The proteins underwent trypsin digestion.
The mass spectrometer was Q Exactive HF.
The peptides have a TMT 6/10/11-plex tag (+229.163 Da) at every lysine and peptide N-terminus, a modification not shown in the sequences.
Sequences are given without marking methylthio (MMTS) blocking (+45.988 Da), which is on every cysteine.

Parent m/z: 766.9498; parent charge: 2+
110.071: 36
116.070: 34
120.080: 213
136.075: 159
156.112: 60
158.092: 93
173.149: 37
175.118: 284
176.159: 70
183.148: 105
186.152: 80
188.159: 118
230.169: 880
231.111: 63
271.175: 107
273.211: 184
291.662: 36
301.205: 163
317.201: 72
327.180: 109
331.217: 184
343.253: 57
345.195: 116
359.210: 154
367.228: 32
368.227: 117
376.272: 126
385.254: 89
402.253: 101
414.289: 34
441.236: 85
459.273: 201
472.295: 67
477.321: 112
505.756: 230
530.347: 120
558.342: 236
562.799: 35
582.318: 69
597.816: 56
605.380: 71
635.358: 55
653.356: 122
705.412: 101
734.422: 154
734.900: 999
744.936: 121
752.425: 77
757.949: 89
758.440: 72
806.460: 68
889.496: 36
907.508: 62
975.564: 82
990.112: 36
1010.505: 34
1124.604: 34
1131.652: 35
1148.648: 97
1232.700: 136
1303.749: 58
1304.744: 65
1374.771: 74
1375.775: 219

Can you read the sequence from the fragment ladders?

For the precursor at m/z 766.9498 in charge state 2+, the neutral mass is 1531.885 Da.

y ions, from the C-terminus, starting at water plus a proton (19.018):
y1 175.118: +156.100 = R
y3 385.254: +210.136 = a gap that may be L/I + P (this step gives no order)
y(n) 975.564: +590.310 = a gap, left open
y(n) 1131.652: +156.088 = a gap that may be R, or G + V (this step gives no order)
y(n) 1232.700: +101.048 = T
Between the last y ion and the whole peptide (MH+): 300.19 = A with the terminal +229.16

b-ion series, N-terminus onward, starting at 1.007 (a proton):
b1 301.205: +300.198 = A with the terminal +229.16
b2 402.253: +101.048 = T
b3 459.273: +57.020 = G
b4 558.342: +99.069 = V
b5 705.412: +147.070 = F
b6 806.460: +101.048 = T
b7 907.508: +101.048 = T
b9 1148.648: +241.140 = a gap that may be L/I + Q (this step gives no order)
How far from the last b ion to MH+ minus water? 366.23 = a gap, left open

Putting the steps together: ATGVFTT<gap 241.140><gap 210.136>R. This is not a full sequence.

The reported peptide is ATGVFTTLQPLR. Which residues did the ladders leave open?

241.140 = LQ (calculated 241.143)
210.136 = PL (calculated 210.137)
Its calculated mass is 1531.893 Da, and the precursor gives 1531.885.

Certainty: 0.99
Fragment ions: {"120.08": "immonium F", "158.09": "y1-NH3", "175.12": "y1", "230.17": "tag ion", "271.18": "y2-NH3", "273.21": "a1", "301.21": "b1", "368.23": "y3-NH3", "385.25": "y3", "402.25": "b2", "459.27": "b3", "530.35": "a4", "558.34": "b4", "705.41": "b5", "757.95": "prec-H2O²⁺", "758.44": "prec-NH3²⁺", "806.46": "b6", "889.50": "b7-H2O", "907.51": "b7", "975.56": "y8", "1131.65": "y10", "1148.65": "b9", "1232.70": "y11"}